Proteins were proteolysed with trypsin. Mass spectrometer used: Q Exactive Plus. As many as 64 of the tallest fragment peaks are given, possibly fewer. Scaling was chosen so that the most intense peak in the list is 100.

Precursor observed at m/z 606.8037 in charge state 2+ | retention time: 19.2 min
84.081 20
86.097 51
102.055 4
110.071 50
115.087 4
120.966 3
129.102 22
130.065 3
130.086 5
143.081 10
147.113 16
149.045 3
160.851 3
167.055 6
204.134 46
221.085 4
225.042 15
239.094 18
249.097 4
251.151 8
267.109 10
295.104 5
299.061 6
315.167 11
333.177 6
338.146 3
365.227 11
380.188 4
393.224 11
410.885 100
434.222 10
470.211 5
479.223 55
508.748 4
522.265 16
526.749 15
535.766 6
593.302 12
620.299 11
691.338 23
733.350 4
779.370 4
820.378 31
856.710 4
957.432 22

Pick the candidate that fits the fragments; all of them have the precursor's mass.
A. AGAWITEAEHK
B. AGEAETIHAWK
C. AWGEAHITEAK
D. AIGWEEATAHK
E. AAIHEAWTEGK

Which one? E, AAIHEAWTEGK. Matched b and y ion counts: 1 for A, 1 for B, 1 for C, 1 for D and 14 for E.

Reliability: 0.99
Identified fragments: y8 2+ at 479.223, L/I immonium at 86.097, H immonium at 110.071, y2 at 204.134, y7 at 820.378, y6 at 691.338, y8 at 957.432, y1-H2O at 129.102, K-NH3 immonium at 84.081, b5 at 522.265, y1 at 147.113, b6 at 593.302, y5 at 620.299, y3-H2O at 315.167, b4 at 393.224, a4 at 365.227, y4 at 434.222, b2 at 143.081, int HE at 267.109, int IH at 251.151, y3 at 333.177, y9 2+ at 535.766, y1-NH3 at 130.086, E immonium at 102.055, a2 at 115.087, int HE-H2O at 249.097, int HEA at 338.146